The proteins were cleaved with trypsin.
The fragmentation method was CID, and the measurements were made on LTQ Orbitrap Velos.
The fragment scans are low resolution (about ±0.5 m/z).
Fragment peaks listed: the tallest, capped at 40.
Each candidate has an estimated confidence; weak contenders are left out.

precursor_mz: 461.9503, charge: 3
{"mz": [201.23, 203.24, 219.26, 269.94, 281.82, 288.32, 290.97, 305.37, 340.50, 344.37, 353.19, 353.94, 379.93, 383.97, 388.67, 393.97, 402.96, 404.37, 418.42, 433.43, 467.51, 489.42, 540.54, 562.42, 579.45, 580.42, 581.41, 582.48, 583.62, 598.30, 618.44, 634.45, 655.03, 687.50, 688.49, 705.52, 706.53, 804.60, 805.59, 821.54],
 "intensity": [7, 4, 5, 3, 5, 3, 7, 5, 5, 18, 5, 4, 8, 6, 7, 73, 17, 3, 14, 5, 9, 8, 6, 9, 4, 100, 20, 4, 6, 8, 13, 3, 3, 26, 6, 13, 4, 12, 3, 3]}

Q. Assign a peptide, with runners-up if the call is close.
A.
1. [+304.2054]-LAESVEK[+304.2054]: 98%

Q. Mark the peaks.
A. y2 at 580.42, y4^2 at 383.97, b1 at 418.42, b2 at 489.42, b3 at 618.44, b4 at 705.52, b5 at 804.60, b5^2 at 402.96, b6^2 at 467.51, y1-H2O at 433.43, y2-H2O at 562.42, b4-H2O at 687.50, b4-H2O^2 at 344.37, b5-H2O^2 at 393.97, y2+i at 581.41, b4-H2O+i at 688.49, b4+i at 706.53, b5+i at 805.59

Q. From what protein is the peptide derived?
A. FACT complex subunit (Supt16h, D4A4J0, Rattus norvegicus), residues 217 to 223; number of other genes with the same peptide: 1.

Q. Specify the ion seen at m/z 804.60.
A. For m/z 804.60, the assignment is b5: the first 5 residues (LAESV), charge 1+.